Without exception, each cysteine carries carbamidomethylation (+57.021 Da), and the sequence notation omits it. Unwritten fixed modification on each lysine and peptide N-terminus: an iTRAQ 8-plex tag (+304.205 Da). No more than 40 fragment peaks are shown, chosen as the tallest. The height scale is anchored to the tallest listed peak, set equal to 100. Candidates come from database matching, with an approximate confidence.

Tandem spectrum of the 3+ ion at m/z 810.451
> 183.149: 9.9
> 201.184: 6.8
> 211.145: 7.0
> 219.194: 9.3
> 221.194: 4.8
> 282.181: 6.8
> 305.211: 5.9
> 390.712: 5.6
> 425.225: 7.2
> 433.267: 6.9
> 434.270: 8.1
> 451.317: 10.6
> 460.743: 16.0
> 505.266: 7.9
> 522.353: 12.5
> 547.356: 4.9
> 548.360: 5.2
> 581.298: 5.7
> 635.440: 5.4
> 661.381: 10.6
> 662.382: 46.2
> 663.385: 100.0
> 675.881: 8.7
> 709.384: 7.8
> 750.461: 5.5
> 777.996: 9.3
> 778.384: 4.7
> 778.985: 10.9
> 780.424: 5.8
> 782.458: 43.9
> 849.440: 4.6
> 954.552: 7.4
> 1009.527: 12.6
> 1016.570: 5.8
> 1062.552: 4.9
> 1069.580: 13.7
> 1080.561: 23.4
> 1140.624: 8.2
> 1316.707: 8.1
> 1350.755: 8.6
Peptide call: M(+15.99)TGVASAAAPLANGFDIAK (confidence 0.99)
Modified residues: oxidation on M1 | Intensity explained: 24% | Protein match: ACT domain-containing protein (PHATRDRAFT_45408, B7FXL0) | Location: 169-187 | Residues the ladder does not order: M1-V4, S6-A8, P10-N13, G14-F15
Marked peaks:
> 183.149: 9.9 <none>
> 201.184: 6.8 <none>
> 211.145: 7.0 <none>
> 219.194: 9.3 <none>
> 221.194: 4.8 <none>
> 282.181: 6.8 <APL internal>
> 305.211: 5.9 <whole tag>
> 390.712: 5.6 <none>
> 425.225: 7.2 <none>
> 433.267: 6.9 <none>
> 434.270: 8.1 <none>
> 451.317: 10.6 <y1>
> 460.743: 16.0 <none>
> 505.266: 7.9 <none>
> 522.353: 12.5 <y2>
> 547.356: 4.9 <none>
> 548.360: 5.2 <none>
> 581.298: 5.7 <none>
> 635.440: 5.4 <y3>
> 661.381: 10.6 <none>
> 662.382: 46.2 <none>
> 663.385: 100.0 <none>
> 675.881: 8.7 <none>
> 709.384: 7.8 <b4>
> 750.461: 5.5 <y4>
> 777.996: 9.3 <none>
> 778.384: 4.7 <none>
> 778.985: 10.9 <none>
> 780.424: 5.8 <b5>
> 782.458: 43.9 <none>
> 849.440: 4.6 <b6-H2O>
> 954.552: 7.4 <y6>
> 1009.527: 12.6 <b8>
> 1016.570: 5.8 <b9-CH4SO>
> 1062.552: 4.9 <b9-H2O>
> 1069.580: 13.7 <none>
> 1080.561: 23.4 <b9>
> 1140.624: 8.2 <none>
> 1316.707: 8.1 <none>
> 1350.755: 8.6 <none>

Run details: The biological source of the sample is Phaeodactylum tricornutum. The sample: material: cells. Digest: trypsin. Instrument of acquisition: LTQ Orbitrap Velos.